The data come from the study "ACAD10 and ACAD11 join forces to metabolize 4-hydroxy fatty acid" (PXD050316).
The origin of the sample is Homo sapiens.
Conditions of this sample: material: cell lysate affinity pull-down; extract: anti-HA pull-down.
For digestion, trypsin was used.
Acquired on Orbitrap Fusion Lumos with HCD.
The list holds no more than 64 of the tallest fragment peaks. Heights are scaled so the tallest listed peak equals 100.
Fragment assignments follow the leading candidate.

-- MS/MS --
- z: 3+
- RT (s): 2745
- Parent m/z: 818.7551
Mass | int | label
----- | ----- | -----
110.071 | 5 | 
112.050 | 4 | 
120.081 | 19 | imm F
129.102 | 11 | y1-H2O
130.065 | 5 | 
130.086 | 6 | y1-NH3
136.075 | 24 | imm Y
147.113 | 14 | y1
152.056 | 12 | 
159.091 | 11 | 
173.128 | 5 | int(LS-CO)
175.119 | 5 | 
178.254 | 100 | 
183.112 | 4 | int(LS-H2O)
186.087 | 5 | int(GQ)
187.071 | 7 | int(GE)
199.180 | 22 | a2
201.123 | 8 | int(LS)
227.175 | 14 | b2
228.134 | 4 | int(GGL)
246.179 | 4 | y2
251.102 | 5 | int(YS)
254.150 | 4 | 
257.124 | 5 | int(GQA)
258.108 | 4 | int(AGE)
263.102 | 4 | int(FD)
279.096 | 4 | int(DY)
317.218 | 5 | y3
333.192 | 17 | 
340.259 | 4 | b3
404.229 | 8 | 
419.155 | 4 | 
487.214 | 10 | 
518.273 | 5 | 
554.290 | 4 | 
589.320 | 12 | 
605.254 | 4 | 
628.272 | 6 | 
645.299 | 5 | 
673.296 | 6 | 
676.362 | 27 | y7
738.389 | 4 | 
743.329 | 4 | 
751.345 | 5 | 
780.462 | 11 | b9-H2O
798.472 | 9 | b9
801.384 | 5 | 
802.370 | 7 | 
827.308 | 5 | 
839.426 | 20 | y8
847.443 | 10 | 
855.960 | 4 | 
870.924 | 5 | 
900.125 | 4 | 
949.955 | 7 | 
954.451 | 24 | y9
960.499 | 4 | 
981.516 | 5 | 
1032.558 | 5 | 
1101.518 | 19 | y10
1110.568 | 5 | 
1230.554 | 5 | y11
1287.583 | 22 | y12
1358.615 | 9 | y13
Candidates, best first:
- LILGSGGLSIGQAGEFDYSGSQAVK (prob. 99%)
Backbone bonds with an ion: 13 of 24; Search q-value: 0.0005; Source protein: Carbamoyl-phosphate synthase [ammonia], mitochondrial (CPS1, P31327); Location: 426-450; Observed mass: 2453.243 Da; Termini: one end was not made by the enzyme